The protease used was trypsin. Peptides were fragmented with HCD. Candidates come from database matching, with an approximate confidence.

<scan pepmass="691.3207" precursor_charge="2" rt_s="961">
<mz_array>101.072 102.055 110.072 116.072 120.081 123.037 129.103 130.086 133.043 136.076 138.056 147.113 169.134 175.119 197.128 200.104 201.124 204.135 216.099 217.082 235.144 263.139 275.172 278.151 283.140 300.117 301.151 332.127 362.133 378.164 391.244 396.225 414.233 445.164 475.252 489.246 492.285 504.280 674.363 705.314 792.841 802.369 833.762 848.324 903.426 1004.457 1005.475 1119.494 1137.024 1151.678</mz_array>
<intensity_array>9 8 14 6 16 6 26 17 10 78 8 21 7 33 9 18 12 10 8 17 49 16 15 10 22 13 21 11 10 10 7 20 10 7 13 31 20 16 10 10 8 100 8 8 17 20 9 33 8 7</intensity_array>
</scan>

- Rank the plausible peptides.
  {"VYDTTPTDAQDR": "99%"}

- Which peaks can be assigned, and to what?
  101.072 [imm(Q)] | 136.076 [imm(Y)] | 175.119 [y1] | 200.104 [AQ internal] | 217.082 [DT internal] | 235.144 [a2] | 263.139 [b2] | 378.164 [b3] | 489.246 [y4] | 705.314 [y6] | 802.369 [y7] | 903.426 [y8] | 1004.457 [y9] | 1119.494 [y10]

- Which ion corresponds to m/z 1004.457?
  The ion at m/z 1004.457 is y9, corresponding to the last 9 residues (TTPTDAQDR), charge 1+.

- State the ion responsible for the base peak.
  m/z 802.369 is y7: the last 7 residues (PTDAQDR), charge 1+.